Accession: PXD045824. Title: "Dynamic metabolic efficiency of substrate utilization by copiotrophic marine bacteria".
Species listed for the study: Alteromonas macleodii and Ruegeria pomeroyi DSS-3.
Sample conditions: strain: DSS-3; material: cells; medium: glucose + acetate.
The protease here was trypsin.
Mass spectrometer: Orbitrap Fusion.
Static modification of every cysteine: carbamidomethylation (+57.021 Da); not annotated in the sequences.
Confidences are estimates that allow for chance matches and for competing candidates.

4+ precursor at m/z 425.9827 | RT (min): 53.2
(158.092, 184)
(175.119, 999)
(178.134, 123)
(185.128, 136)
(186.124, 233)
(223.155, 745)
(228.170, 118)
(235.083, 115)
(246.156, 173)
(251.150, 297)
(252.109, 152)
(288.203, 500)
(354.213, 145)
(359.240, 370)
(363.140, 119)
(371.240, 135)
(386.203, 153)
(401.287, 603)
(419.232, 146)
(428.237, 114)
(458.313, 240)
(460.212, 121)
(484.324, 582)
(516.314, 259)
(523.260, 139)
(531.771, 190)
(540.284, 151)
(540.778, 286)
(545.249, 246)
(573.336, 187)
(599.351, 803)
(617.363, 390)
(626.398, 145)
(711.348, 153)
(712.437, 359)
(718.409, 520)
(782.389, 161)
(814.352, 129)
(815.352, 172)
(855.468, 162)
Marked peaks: 175.119 is y(1)+ | 288.203 is y(2)+ | 401.287 is y(3)+ | 516.314 is y(4)+ | 617.363 is y(5)+ | 718.409 is y(6)+ | 855.468 is y(7)+ | 428.237 is y(7)++ | 228.170 is b(2)+ | 158.092 is y(1)-NH3+ | 599.351 is y(5)-H2O+ | 419.232 is y(7)-H2O++ | 540.284 is y(9)-H2O++ | 540.778 is y(9)-NH3++ | 252.109 is NH internal
Best match: VKQTFQNHTTDLIR (99%)
PTMs: none
Molecular formula: C74H121N23O23
Theoretical neutral mass: 1699.9006 Da
Error: +0.7 ppm
Matched intensity: 49%
Bond coverage: 8 of 13
Protein: Type I secretion target repeat protein (SPO3673, Q5LM90)
Precursor neutral mass: 1699.902 Da
Likely interfering peptide: LRDCPGDVLAR (3+, m/z 424.56): 246.156 is y(2)+ | 359.240 is y(3)+ | 545.249 is b(4)+ | 573.336 is y(5)+ | 814.352 is b(7)+